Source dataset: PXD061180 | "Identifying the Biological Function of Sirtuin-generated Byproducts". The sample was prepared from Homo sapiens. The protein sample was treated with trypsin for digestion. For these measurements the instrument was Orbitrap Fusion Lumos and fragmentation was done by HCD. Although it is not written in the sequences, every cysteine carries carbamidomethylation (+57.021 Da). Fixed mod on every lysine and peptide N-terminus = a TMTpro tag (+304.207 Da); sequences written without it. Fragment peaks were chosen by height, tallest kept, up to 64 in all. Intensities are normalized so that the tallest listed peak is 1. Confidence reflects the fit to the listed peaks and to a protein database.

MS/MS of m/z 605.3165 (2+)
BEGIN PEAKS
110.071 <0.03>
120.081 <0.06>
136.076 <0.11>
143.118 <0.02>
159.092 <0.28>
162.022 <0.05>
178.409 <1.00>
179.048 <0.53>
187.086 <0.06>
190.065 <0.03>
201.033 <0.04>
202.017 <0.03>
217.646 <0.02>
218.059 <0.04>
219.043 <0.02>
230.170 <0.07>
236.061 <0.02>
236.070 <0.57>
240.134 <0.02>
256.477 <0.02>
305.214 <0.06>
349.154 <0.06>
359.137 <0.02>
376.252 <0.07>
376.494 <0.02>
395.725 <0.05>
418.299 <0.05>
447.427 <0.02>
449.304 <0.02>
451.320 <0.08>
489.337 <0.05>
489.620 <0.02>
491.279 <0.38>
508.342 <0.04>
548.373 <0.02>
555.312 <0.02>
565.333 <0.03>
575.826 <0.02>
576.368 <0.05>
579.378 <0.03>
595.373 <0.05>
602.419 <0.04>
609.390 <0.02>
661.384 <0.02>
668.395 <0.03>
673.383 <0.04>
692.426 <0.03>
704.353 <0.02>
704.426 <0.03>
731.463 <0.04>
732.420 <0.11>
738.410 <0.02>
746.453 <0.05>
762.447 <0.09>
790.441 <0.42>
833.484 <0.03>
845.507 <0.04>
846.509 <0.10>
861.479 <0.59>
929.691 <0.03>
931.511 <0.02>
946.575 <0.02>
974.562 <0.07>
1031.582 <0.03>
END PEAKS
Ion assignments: b5 = 861.479; y2 = 236.070; y1 = 179.048; b4 = 790.441; b2 = 491.279; imm(W) = 159.092; a4 = 762.447; b6 = 974.562; b1 = 376.252; y3 = 349.154; intact tag = 305.214; a3 = 576.368; y2-H2O = 218.059; b7 = 1031.582; a5 = 833.484
Ranked matches: {"ADIWALGC": "probable, 90%", "ADLWALGC": "unlikely, 10%"}
Mass alone cannot separate the I and L versions.
Modifications: only the fixed ones
Calculated monoisotopic mass: 1208.6184 Da
Matched intensity: 54%
Cleavages seen: 6 of 7
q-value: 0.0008
Precursor neutral mass: 1208.618 Da
Termini: one end was not made by the enzyme